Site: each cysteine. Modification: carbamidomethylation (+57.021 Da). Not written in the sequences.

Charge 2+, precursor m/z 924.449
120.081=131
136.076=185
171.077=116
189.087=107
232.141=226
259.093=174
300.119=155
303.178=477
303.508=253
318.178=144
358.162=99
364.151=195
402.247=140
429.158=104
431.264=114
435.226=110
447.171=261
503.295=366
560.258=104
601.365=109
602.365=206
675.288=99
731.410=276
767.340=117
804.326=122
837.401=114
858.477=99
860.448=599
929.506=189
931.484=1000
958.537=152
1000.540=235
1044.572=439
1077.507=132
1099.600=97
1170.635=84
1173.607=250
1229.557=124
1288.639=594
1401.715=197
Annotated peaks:
  232.141 y2
  303.178 y3
  503.295 y5
  602.365 y6
  731.410 y7
  860.448 y8
  931.484 y9
  1044.572 y10
  1173.607 y11
  1288.639 y12
  1401.715 y13
  189.087 b2
  447.171 b4
  560.258 b5
  675.288 b6
  804.326 b7
  171.077 b2-H2O
  300.119 b3-H2O
  429.158 b4-H2O
  259.093 int. EE
  358.162 int. ELD
Leading candidate: STEELDELAEEVSLAGR
ID confidence: secure
Elemental formula: C76H126N20O33
Intensity explained: 69%
Cleavages seen: 12 of 16
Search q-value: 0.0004
Protein: Lysine--tRNA ligase (lysS, A0ABT6TR65)
Location: 61-77
Order not fixed by the main ion series: S1-T2, S13-L14, G16-R17

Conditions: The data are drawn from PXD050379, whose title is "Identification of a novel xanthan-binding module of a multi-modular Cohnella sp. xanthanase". This sample is of Cohnella sp. origin. Experimental condition: strain: 56 VKM B-36720; genome: JAZDQE000000000; material: culture supernatant (secretome); extract: in-gel tryptic digest. Cleavage enzyme: trypsin. Instrument = Q Exactive HF; fragmentation = HCD.